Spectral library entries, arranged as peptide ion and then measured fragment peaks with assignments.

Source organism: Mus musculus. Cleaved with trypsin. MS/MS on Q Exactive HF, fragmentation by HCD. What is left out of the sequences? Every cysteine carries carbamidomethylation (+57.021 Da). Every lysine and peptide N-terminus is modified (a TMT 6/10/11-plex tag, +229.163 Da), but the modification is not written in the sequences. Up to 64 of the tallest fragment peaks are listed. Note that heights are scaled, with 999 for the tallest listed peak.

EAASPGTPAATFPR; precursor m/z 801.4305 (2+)
120.081 71 Imm-F
134.993 82
150.988 61
158.092 70 y1-NH3
159.134 55
172.646 47
175.119 385 y1
176.160 59
216.155 79
230.170 999 whole tag
240.134 78 PAA internal
248.181 941
248.187 73
255.145 246 y2-NH3
272.172 219 y2
277.082 50
301.217 49
301.419 126
301.429 540
303.187 96
323.171 58
330.140 58
331.218 214 a1
350.195 244
359.212 432 b1
374.223 61
376.274 70
382.167 69
430.250 211 b2
452.272 59
473.328 114
498.458 54
501.287 298 b3
582.457 47
588.318 275 b4
592.311 66
596.747 54
600.318 71
651.920 56
710.225 50
715.640 61
725.148 231
759.413 90 y7
784.297 53
817.523 59
843.438 79 b7
924.387 57
941.343 53
960.433 57
975.970 58
1014.535 95 y10
1143.710 66
1219.315 57
1228.626 57
1243.640 122 y13
1358.200 57
1443.720 99
Certainty: near certain, 99%

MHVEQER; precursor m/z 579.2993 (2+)
135.047 46
137.043 29
150.951 30
158.092 175 y1-NH3
173.150 102
175.119 778 y1
176.160 61
186.153 48
188.160 54
209.140 44
213.786 194
213.792 397
230.170 828 whole tag
230.176 50
237.135 117
239.105 41
240.929 28
247.177 44
247.197 30
248.181 999
248.187 70
248.665 30
258.109 33
271.659 29
273.213 42
293.698 36
301.428 206
315.259 50
333.215 52 a1
343.254 59
348.167 33
350.195 143
353.649 29
360.281 114
361.210 148 b1
363.830 39
376.275 36
382.168 33
386.296 121
398.162 51
409.185 122
432.220 112 y3
436.250 32
442.168 31
468.229 37
470.274 54 a2
478.253 36
495.348 29
498.269 270 b2
500.218 195
561.261 40 y4
586.387 55
597.337 39 b3
658.526 28
660.330 34 y5
726.381 108 b4
797.388 44 y6
813.419 37
854.439 31 b5
891.341 30
999.469 58
1000.469 63
1003.473 148
1141.171 28
Certainty: near certain, 99%

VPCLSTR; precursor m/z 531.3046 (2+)
120.081 31
133.043 21 Imm-C(cam)
134.994 28
158.093 101 y1-NH3
173.150 22
175.119 194 y1
176.160 34
178.053 21
186.153 22
188.160 58
206.068 17
229.173 17
230.096 73
230.171 999 whole tag
230.177 93
246.165 18
248.181 487
248.187 42
255.145 17
257.897 20
258.091 175
259.140 19 y2-NH3
272.172 65
276.167 24 y2
285.108 19
288.203 98
301.244 193 a1
301.428 182
313.244 20
323.234 29
329.238 191 b1
350.194 23
371.175 61 PCL internal
376.276 71
382.167 18
398.162 21
443.319 30
458.206 29 PCLS internal
476.283 26 y4
487.334 26
488.531 17
495.312 19
515.351 19
521.293 25
522.799 54
558.325 22 a3
576.279 17
577.264 18
586.323 120 b3
636.314 24 y5
640.364 17
668.360 19
687.330 24
699.408 22 b4
716.341 30 y6-NH3
725.006 21
725.043 31
731.358 17
733.367 253 y6
832.433 26
903.471 58
904.471 63
906.481 55
907.481 98
Certainty: near certain, 99%

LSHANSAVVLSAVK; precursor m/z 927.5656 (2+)
136.076 59
173.150 60
175.156 22
176.160 25
186.153 25
188.160 67
209.103 51 HA internal
225.098 108 SH internal
230.170 999 whole tag
230.176 74
248.181 53
296.135 24 SHA internal
301.429 129
313.244 22
315.259 233 a1
343.254 304 b1
372.187 25 NSAV internal
376.275 450 y1
402.291 66 a2
410.178 25 SHAN internal
411.227 29
412.275 53 b2-H2O
420.233 27
430.286 314 b2
446.746 51 b7-H2O++
455.751 51 b7++
475.344 179 y2
505.285 23 b8++
521.339 25
539.350 171 a3
546.381 157 y3
549.335 63 b3-H2O
550.236 47
552.290 24
567.345 249 b3
568.246 43
580.284 46
610.387 62 a4
633.413 241 y4
638.383 186 b4
667.315 68
725.951 23
746.498 174 y5
752.426 182 b5
811.464 42 a6
821.447 67 b6-H2O
839.457 140 b6
845.567 153 y6
882.500 77 a7
892.484 67 b7-H2O
910.495 221 b7
944.634 78 y7
981.568 28 a8
1009.563 175 b8
1015.671 25 y8
1102.704 27 y9
1108.633 119 b9
1216.746 43 y10
1221.714 52 b10
1287.785 44 y11
1288.784 47 y11 isotope
1308.744 24 b11
1361.770 45 b12-H2O
1697.994 43
Certainty: near certain, 99%

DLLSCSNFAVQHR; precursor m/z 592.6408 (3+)
120.081 822 Imm-F
133.043 369 Imm-C(cam)
136.076 45
156.077 50
157.061 64
158.093 171 y1-NH3
175.119 748 y1
188.160 36
191.118 37
202.082 49 SN internal
221.104 52
230.170 583 whole tag
230.176 54
234.124 42
248.114 38
248.181 349
248.187 49
248.940 45
249.099 183
252.146 143
257.896 56
266.125 42 QH internal
278.125 59
295.151 197 y2-NH3
301.244 57
301.419 106
301.430 299
312.178 181 y2
329.239 185
344.213 47
345.197 509 b1
363.178 49
376.276 42
405.200 52
406.184 52
415.287 49
423.210 53 y3-NH3
430.286 193 a2
440.236 166 y3
458.281 999 b2
496.804 59
539.305 331 y4
543.371 67 a3
571.366 657 b3
574.731 50
610.342 486 y5
630.403 66 a4
640.388 235 b4-H2O
656.393 60
658.399 259 b4
725.440 40
725.484 59
727.419 57
742.457 44
757.409 198 y6
790.437 50 a5
818.430 64 b5
887.448 38 b6-H2O
897.536 108
958.485 65 y8
1019.502 131 b7
1026.604 160
1029.609 54
1690.288 40
Certainty: near certain, 99%

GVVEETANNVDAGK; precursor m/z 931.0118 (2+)
134.993 17
136.076 16
138.055 18
173.150 53
175.119 17
176.160 30
178.054 17
186.153 60
188.160 53
210.025 22
229.118 17 VE internal
230.163 23
230.170 999 whole tag
230.176 78
248.181 235
248.187 22
259.197 63 a1
287.191 362 b1
301.424 157
358.265 395 a2
376.275 209 y1
385.276 27
386.260 563 b2
433.297 262 y2
435.251 17
457.332 107 a3
485.329 314 b3
504.334 659 y3
586.377 57 a4
614.371 345 b4
619.361 251 y4
715.417 127 a5
718.430 103 y5
725.804 25
743.414 351 b5
754.352 16
800.435 21
816.466 92 a6
826.450 23 b6-H2O
832.471 85 y6
844.462 196 b6
867.351 76
871.471 19
897.487 27 b7-H2O
915.498 129 b7
946.515 95 y7
1001.545 21 a8
1017.552 50 y8
1029.542 89 b8
1098.558 19
1118.598 59 y9
1143.585 99 b9
1242.649 27 b10
1247.636 22 y10
1339.667 16 b11-H2O
1340.654 30 b11-NH3
1357.675 104 b11
1376.685 20 y11
1475.756 26 y12
1631.837 20
1685.856 30
1688.870 21
1703.885 23
1705.892 22
Certainty: near certain, 99%